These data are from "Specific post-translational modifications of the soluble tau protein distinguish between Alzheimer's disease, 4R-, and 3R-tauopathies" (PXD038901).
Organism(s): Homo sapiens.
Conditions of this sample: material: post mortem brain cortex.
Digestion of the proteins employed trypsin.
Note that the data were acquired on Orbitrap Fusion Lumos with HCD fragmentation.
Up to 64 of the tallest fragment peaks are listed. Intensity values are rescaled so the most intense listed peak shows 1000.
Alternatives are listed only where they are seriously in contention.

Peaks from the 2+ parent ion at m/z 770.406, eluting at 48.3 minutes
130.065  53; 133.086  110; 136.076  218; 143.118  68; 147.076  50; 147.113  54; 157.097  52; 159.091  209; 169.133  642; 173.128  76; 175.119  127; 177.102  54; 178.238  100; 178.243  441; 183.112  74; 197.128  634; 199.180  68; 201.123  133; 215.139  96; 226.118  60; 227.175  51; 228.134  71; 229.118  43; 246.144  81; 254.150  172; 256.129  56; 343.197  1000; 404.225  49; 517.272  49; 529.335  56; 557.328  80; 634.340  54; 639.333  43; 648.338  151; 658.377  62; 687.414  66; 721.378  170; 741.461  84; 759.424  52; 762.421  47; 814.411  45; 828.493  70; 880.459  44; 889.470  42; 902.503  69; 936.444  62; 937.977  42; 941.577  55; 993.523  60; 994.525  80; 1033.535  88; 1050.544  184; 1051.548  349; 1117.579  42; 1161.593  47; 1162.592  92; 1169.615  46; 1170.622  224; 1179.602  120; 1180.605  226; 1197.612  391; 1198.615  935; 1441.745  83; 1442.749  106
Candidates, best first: {"KLDSLTTSFGFPVGA": "99%"}
PTMs: none | Formula: C71H110N16O22 | Monoisotopic mass: 1538.7981 Da | Explained intensity: 26% | Backbone bonds with an ion: 8 of 14 | From protein: Trifunctional enzyme subunit alpha, mitochondrial (HADHA, P40939) | Position in protein: 570-584 | Precursor neutral mass: 1538.797 Da | Specificity: one end was not made by the enzyme | Order not shown by the fragments: K1-L5, S8-F9, G14-A15
What each peak is: 147.076 y2; 228.134 y3-18; 246.144 y3; 254.150 int PVG; 343.197 y4; 529.335 a5; 557.328 b5; 658.377 b6; 759.424 b7; 993.523 b9; 1050.544 b10; 1169.615 a11; 1179.602 b11-18; 1197.612 b11